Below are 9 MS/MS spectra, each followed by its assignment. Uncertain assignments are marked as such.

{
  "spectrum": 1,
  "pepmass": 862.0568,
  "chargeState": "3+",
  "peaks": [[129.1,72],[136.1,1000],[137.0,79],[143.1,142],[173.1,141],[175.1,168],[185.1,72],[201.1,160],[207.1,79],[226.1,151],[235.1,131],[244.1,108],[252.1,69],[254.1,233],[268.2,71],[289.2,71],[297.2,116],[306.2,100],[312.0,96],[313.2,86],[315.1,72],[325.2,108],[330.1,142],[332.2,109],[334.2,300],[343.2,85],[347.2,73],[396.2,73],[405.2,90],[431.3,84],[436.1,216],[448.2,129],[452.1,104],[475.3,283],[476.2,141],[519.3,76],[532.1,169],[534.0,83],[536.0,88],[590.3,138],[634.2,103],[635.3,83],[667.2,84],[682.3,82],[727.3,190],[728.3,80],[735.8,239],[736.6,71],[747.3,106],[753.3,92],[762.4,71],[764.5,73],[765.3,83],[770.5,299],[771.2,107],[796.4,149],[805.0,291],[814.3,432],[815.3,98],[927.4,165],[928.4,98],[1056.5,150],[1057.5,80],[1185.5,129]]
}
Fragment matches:
175.1,y1
347.2,y3
475.3,y4
590.3,y5
727.3,y6
814.3,y7
927.4,y8
1056.5,y9
1185.5,y10
735.8,y13++
334.2,b3
405.2,b4
747.3,b8
330.1,y3-NH3
796.4,y7-H2O
770.5,y14-H3PO4++
143.1,a2
306.2,a3
448.2,a5
519.3,a6
136.1,immonium Y
728.3,y6 iso1
815.3,y7 iso1
928.4,y8 iso1
1057.5,y9 iso1
Candidate sequences:
#1 GLYAAATVISS[+79.9663]PSTEELSHDQGDR	90%
#2 GLYAAATVIS[+79.9663]SPSTEELSHDQGDR	5%
Precursor mass error: -0.2 ppm; Share of listed intensity explained: 54%; Neutral mass: 2583.149 Da

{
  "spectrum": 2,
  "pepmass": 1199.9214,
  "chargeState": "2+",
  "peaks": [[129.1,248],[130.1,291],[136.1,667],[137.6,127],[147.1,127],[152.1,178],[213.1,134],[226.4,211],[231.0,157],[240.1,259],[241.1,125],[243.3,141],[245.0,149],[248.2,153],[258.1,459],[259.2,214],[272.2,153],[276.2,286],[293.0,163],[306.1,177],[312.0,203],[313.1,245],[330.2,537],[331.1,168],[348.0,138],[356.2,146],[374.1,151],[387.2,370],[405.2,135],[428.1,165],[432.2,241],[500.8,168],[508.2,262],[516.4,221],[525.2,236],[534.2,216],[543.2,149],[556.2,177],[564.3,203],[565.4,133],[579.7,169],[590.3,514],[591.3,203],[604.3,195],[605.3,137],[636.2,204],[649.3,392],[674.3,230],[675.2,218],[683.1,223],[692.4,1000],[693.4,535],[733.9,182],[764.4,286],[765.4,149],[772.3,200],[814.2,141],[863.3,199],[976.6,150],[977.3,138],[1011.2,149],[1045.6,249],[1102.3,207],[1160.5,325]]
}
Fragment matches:
147.1,y1
276.2,y2
405.2,y3
534.2,y4
649.3,y5
764.4,y6
863.3,y7
976.6,y8
231.0,b2
129.1,y1-H2O
130.1,y1-NH3
258.1,y2-H2O
387.2,y3-H2O
1045.6,y9-H3PO4
1160.5,y10-H3PO4
213.1,b2-H2O
543.2,b5-H3PO4
765.4,y6 iso1
Candidate sequences:
#1 DDS[+79.9663]NEEENKDS[+79.9663]LVDDEEEK	99%
Precursor mass error: +1.0 ppm; Share of listed intensity explained: 29%; Neutral mass: 2397.828 Da

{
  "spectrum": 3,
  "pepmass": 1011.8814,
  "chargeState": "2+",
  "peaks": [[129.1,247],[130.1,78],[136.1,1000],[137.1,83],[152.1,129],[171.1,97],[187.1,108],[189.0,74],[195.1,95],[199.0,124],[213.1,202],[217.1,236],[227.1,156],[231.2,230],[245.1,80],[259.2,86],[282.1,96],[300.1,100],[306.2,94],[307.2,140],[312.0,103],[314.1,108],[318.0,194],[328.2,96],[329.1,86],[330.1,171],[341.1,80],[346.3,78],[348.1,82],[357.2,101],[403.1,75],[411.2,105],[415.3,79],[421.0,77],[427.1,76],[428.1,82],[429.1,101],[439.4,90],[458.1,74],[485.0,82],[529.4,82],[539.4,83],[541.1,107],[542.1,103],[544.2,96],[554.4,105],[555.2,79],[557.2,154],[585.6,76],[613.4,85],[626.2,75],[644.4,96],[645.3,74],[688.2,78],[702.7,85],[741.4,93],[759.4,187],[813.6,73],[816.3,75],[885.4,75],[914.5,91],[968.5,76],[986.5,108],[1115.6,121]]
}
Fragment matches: no ion series assigned
Candidate sequences: no peptide assigned
Neutral mass: 2021.748 Da

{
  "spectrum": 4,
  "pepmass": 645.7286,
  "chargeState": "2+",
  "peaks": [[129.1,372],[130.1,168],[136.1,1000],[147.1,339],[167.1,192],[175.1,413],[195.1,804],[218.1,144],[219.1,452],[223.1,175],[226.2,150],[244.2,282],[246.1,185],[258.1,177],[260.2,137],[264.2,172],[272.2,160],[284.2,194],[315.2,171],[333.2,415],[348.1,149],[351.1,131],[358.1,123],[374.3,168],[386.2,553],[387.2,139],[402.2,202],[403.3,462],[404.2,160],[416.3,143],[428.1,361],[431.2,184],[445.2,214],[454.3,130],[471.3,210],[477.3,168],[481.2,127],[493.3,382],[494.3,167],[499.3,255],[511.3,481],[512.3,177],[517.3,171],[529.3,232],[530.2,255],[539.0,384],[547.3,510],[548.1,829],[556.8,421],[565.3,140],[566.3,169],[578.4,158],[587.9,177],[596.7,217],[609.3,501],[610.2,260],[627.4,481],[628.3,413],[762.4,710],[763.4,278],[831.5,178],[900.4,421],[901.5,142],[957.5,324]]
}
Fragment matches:
175.1,y1
477.3,y5
578.4,y6
333.2,y7++
762.4,y8
195.1,b2
529.3,b4
244.2,y2-H2O
402.2,y4-H2O
831.5,y9-H3PO4
264.2,b3-H3PO4
431.2,b4-H3PO4
167.1,a2
596.7,precursor-H3PO4++
763.4,y8 iso1
Candidate sequences:
#1 HGS[+79.9663]S[+79.9663]PSTGASSR	90%
Precursor mass error: -1.0 ppm; Share of listed intensity explained: 25%; Neutral mass: 1289.443 Da

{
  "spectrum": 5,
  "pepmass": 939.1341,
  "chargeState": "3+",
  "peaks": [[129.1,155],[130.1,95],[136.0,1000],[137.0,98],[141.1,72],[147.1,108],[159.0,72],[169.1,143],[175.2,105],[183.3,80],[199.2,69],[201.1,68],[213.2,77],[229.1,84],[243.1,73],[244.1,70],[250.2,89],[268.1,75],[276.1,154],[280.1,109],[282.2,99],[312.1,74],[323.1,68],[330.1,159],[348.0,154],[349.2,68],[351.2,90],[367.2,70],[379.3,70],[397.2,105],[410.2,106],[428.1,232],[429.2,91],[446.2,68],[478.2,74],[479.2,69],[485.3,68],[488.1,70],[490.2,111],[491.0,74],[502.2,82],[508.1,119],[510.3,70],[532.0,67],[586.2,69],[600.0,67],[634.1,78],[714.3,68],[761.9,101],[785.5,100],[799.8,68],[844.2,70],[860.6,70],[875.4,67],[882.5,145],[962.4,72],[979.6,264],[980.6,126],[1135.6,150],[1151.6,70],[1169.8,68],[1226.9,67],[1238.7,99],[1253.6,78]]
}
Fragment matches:
175.2,y1
276.1,y2
502.2,y4
714.3,y6
785.5,y7
882.5,y8
979.6,y9
490.2,y9++
1151.6,y11
1238.7,y12
1135.6,y21++
169.1,b2
282.2,b3
485.3,y4-NH3
351.2,b4-H3PO4
141.1,a2
980.6,y9 iso1
Candidate sequences:
#1 APLS[+79.9663]PSLNSRPS[+79.9663]PISATPPALVPETR	70%
#2 APLS[+79.9663]PSLNS[+79.9663]RPSPISATPPALVPETR	10%
#3 APLS[+79.9663]PS[+79.9663]LNSRPSPISATPPALVPETR	5%
Neutral mass: 2814.380 Da

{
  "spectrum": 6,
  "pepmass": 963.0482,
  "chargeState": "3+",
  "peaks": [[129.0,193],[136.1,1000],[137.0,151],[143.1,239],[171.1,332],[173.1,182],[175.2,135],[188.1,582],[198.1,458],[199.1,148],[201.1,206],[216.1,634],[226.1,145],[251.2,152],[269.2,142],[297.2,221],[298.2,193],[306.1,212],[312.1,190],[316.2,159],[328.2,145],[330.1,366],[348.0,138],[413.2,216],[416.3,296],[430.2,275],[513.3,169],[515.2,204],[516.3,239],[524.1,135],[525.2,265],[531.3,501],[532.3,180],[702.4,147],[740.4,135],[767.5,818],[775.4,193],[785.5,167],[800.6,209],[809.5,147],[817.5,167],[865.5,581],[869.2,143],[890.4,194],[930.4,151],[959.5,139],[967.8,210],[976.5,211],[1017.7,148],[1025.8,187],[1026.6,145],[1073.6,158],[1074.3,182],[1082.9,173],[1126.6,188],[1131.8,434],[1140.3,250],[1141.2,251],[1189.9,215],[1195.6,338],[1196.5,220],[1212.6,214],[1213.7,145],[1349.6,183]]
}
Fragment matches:
416.3,y3
531.3,y4
775.4,y6
890.4,y7
216.1,b2
430.2,b4
198.1,b2-H2O
297.2,b3-H2O
413.2,b4-NH3
525.2,b5-H2O
976.5,b9-H2O
809.5,b14-H3PO4++
188.1,a2
930.4,precursor-H3PO4+++
532.3,y4 iso1
Candidate sequences:
#1 NTVDLVNTHHLHS[+79.9663]S[+79.9663]S[+79.9663]DDEDDRLK	30%
#2 NTVDLVNT[+79.9663]HHLHS[+79.9663]SS[+79.9663]DDEDDRLK	25%
#3 NTVDLVNT[+79.9663]HHLHS[+79.9663]S[+79.9663]SDDEDDRLK	20%
#4 NTVDLVNT[+79.9663]HHLHSS[+79.9663]S[+79.9663]DDEDDRLK	15%
Neutral mass: 2886.123 Da

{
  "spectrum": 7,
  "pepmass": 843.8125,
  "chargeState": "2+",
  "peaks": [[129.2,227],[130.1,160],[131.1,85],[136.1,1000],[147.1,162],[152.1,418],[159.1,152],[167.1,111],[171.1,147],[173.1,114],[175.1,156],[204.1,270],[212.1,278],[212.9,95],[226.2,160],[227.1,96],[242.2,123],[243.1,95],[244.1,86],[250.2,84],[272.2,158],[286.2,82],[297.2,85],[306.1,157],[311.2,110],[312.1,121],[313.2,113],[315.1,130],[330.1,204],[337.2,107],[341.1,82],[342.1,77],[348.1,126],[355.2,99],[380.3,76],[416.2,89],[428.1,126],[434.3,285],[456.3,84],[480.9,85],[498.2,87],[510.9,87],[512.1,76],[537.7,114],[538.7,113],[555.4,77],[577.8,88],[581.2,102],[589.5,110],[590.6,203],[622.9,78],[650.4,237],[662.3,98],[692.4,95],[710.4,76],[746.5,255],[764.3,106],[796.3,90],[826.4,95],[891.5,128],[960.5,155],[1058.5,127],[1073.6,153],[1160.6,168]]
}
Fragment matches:
147.1,y1
204.1,y2
434.3,y4
650.4,y6
159.1,b2
498.2,b5
129.2,y1-H2O
315.1,y3-H2O
416.2,y4-H2O
212.1,b3-H2O
Candidate sequences:
#1 ASAT[+79.9663]SLSGS[+79.9663]DSETEGK	30%
#2 ASATS[+79.9663]LSGS[+79.9663]DSETEGK	25%
#3 ASATSLS[+79.9663]GS[+79.9663]DSETEGK	10%
#4 ASAT[+79.9663]SLS[+79.9663]GSDSETEGK	10%
Neutral mass: 1685.610 Da

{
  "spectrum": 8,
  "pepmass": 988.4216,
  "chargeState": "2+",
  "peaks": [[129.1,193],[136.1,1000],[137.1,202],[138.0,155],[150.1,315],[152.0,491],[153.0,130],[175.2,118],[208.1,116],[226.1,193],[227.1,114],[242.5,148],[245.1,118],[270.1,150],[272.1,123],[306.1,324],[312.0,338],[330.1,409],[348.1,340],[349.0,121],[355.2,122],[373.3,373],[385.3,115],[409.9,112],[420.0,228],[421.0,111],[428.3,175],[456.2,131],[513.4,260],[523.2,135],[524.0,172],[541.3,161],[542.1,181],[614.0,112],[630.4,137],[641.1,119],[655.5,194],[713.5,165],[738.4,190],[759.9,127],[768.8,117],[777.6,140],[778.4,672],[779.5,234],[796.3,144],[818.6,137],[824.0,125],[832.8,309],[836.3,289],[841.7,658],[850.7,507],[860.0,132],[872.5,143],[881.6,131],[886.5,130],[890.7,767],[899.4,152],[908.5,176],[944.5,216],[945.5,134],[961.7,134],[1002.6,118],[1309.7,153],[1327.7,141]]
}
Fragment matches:
373.3,y3
836.3,y7
270.1,b2
541.3,b5
850.7,b15++
355.2,y3-H2O
456.2,y4-H3PO4
738.4,y7-H3PO4
1002.6,y9-H3PO4
523.2,b5-H2O
778.4,b8-H3PO4
129.1,a1 or y1-H2O
513.4,y5-H3PO4 or a5
779.5,b8-H3PO4 iso1
Candidate sequences:
#1 RLPSSPAS[+79.9663]PS[+79.9663]PKGT[+79.9663]PEK	80%
#2 RLPSS[+79.9663]PASPS[+79.9663]PKGT[+79.9663]PEK	10%
#3 RLPS[+79.9663]SPASPS[+79.9663]PKGT[+79.9663]PEK	5%
Neutral mass: 1974.829 Da

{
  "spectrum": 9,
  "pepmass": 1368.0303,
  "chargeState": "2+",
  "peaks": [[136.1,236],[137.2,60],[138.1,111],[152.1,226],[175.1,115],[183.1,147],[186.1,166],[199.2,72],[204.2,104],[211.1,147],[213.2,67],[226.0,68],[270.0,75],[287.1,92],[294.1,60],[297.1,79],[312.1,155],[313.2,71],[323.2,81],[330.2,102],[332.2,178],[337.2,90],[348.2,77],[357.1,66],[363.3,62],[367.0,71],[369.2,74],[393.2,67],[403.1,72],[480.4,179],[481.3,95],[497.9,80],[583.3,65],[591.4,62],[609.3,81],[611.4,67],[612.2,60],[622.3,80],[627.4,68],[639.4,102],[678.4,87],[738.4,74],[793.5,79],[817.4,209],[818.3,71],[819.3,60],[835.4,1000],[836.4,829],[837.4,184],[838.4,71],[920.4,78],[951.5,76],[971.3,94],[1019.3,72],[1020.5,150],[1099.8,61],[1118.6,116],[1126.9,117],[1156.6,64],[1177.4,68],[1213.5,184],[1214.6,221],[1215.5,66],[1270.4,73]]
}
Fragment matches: no ion series assigned
Candidate sequences: not identified
Neutral mass: 2734.046 Da

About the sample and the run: The sample was obtained from Mus musculus. Spectra from Orbitrap Fusion Lumos. Expect fragment mass errors of up to 0.5 m/z.